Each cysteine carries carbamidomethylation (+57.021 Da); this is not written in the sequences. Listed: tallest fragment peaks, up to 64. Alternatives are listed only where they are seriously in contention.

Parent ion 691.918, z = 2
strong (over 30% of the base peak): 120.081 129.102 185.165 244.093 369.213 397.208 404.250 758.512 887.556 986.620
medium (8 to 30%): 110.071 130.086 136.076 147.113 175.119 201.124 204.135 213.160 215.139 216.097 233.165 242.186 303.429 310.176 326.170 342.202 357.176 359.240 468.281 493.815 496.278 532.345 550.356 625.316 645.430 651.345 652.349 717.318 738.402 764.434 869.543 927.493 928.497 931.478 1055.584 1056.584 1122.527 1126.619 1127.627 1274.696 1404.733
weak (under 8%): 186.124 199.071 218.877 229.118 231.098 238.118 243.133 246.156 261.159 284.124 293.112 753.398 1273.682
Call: EPVAVELKSLLGK (95%)
Calculated monoisotopic mass: 1381.8181 Da; Intensity explained: 43%; Taxon: Homo sapiens; Specificity: one end was not made by the enzyme; Residues the ladder does not order: E1-V3, K8-L11
Explained peaks:
mz,ion
887.556,y8
397.208,b4
369.213,a4
129.102,y1-H2O
986.620,y9
758.512,y7
496.278,b5
204.135,y2
625.316,b6
645.430,y6
147.113,y1
869.543,y8-H2O
493.815,y9²⁺
468.281,a5
130.086,y1-NH3
342.202,int. VEL
326.170,b3
738.402,b7
186.124,y2-H2O

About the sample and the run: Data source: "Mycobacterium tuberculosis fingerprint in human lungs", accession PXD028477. Species listed for the study: Homo sapiens and Mycobacterium tuberculosis H37Rv. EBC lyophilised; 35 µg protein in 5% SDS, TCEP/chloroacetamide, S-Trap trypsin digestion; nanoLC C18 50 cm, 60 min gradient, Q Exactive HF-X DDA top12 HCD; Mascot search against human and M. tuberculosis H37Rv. Experimental condition: material: exhaled breath condensate; extract: total protein, trypsin digest. Proteolysis was carried out with trypsin. Instrument of acquisition: Q Exactive HF-X.